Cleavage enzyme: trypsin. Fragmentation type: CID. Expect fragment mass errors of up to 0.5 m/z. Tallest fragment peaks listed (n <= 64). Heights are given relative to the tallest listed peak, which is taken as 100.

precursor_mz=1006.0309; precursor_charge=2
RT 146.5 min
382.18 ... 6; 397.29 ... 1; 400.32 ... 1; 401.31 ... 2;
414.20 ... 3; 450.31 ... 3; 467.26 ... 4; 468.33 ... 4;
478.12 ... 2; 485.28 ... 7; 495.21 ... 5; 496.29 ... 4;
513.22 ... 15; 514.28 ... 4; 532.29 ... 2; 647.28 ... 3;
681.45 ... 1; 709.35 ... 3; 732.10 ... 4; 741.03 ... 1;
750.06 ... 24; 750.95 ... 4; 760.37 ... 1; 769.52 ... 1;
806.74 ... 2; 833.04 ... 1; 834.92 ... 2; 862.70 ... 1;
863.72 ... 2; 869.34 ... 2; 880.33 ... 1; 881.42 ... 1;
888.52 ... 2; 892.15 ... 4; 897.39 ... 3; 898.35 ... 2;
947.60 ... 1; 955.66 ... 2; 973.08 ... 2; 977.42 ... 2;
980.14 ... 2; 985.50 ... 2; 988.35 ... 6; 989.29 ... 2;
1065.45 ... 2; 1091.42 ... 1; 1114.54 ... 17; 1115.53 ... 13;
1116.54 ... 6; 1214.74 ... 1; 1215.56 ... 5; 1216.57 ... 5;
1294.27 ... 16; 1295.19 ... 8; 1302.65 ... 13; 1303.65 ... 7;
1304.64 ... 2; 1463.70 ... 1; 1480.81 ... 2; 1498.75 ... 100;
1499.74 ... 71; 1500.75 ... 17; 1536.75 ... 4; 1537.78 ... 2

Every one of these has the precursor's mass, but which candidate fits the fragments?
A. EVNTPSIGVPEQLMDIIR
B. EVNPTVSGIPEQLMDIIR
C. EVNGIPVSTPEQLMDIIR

Best fit: C
Matched b and y ions by option: 9 for A, 8 for B and 16 for C.

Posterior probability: 99%
Labelled peaks:
647.28 y5
760.37 y6
1114.54 y9
1215.56 y10
1302.65 y11
1498.75 y13
750.06 y13^2
892.15 y16^2
513.22 b5
709.35 b7
897.39 b9
382.18 b4-H2O
495.21 b5-H2O
485.28 a5
514.28 b5 isotope
898.35 b9 isotope
1115.53 y9 isotope
1303.65 y11 isotope
1499.74 y13 isotope